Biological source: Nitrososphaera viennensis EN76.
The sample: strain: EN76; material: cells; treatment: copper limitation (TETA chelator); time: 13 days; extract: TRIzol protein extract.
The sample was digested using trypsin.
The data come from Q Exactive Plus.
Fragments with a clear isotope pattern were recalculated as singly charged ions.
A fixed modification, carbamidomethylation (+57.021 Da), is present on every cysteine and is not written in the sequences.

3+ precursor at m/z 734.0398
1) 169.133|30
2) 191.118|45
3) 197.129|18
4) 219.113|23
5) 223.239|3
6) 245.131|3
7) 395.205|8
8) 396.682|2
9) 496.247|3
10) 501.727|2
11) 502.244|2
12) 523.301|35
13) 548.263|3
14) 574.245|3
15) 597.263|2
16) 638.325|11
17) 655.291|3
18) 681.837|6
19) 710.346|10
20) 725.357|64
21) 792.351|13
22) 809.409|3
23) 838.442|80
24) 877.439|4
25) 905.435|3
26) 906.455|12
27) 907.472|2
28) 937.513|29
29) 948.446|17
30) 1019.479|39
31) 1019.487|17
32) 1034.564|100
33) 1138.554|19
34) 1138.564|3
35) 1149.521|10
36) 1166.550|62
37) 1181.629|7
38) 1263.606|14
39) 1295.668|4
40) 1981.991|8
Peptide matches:
* AFANNHHLNFPVLSDYGRK - firm
Elemental formula: C100H146N30O27
Precursor error: +0.1 ppm
Bond coverage: 11 of 18
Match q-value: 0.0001
Order not fixed by the main ion series: A1-F2, A3-H6, Y16-K19
Peak labels: 1034.564 (y9), 838.442 (y7), 725.357 (y6), 1166.550 (b10), 191.118 (a2), 1019.479 (b9), 523.301 (y4), 169.133 (PV-CO internal), 937.513 (y8), 219.113 (b2), 1138.554 (a10), 197.129 (PV internal), 1263.606 (b11), 792.351 (b7), 638.325 (y5), 1149.521 (b10-NH3), 1981.991 (y17), 1181.629 (y10), 681.837 (b12(2+)), 877.439 (a8), 1295.668 (y11), 655.291 (b6), 905.435 (b8), 396.682 (b7(2+)), 501.727 (b9-NH3(2+))